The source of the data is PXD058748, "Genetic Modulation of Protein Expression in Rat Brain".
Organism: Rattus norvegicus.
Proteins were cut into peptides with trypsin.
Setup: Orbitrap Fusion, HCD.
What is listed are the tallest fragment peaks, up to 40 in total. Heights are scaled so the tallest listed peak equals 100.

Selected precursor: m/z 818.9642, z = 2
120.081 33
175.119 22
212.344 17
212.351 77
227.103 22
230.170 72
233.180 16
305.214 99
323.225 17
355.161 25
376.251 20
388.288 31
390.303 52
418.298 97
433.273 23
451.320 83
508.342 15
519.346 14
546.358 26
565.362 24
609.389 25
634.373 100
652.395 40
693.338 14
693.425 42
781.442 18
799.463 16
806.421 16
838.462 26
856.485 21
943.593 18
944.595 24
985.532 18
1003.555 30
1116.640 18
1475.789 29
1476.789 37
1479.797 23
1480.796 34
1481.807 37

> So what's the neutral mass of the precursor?
1635.914 Da, where the mass equals 2 times (m/z − 1.00728).

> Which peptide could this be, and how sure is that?
[+304.2071]-LTDFGFSNK[+304.2071], 0.99

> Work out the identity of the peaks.
120.081 [imm. F], 305.214 [tag ion], 390.303 [a1], 418.298 [b1], 451.320 [y1], 519.346 [b2], 565.362 [y2], 634.373 [b3], 652.395 [y3], 781.442 [b4], 799.463 [y4], 838.462 [b5], 856.485 [y5], 985.532 [b6], 1003.555 [y6]

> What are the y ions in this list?
y1, y2, y3, y4, y5 and y6.

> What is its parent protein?
SNF-related serine/threonine-protein kinase (Snrk, Q63553), residues 156 to 164.

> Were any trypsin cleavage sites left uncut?
None were missed.